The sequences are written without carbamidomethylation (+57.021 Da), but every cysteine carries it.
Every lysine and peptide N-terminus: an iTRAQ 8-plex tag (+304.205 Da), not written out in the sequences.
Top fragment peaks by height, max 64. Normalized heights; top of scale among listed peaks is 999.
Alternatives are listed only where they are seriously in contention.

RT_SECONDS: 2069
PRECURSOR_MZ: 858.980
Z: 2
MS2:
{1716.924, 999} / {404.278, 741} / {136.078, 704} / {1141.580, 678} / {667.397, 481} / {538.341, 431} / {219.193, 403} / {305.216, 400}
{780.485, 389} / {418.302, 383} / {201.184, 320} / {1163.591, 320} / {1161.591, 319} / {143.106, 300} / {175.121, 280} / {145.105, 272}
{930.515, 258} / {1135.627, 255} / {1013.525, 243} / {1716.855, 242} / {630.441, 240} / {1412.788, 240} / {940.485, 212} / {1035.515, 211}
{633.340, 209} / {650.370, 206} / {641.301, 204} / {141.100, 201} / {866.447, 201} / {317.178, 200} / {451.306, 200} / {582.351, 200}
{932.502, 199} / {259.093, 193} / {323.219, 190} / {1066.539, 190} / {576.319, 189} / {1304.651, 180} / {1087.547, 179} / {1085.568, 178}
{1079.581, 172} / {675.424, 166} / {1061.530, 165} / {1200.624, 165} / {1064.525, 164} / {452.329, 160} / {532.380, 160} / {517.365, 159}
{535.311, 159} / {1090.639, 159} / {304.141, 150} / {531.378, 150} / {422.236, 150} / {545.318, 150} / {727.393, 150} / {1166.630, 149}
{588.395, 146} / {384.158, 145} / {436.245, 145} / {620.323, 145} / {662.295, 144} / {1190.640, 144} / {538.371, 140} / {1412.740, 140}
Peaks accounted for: [(582.351, "y2 +MK"), (940.485, "y6"), (1087.547, "y7 +F"), (1200.624, "y8 +L"), (404.278, "b1 +V"), (517.365, "b2 +L"), (630.441, "b3 +L"), (1135.627, "b8")]
Likeliest peptide: VLLFGGEDMK (confidence 0.90)
Modifications: only the fixed ones; Formula: C64[13C]14H129N17[15N]2O21S; Bonds covered: 5 of 9; Precursor neutral mass: 1715.945 Da; Order not shown by the fragments: G5-D8, M9-K10
Likely interfering peptide: MTLSEFAGYTSGGGGALESK, charge 3, m/z 857.77; its peaks: b6 1013.525, b8 1141.580, y10 1166.630, b9 1304.651

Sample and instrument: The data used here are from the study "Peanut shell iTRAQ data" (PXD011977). Origin (species): Arachis hypogaea. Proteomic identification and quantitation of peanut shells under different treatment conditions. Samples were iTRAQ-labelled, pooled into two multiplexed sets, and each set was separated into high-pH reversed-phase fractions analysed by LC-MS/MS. Sample details: run type: fraction series; material: shell; extract: high-pH reversed-phase peptide fraction; itraq channels: mixed treatment conditions. The digestion used trypsin. Instrument used: TripleTOF 5600.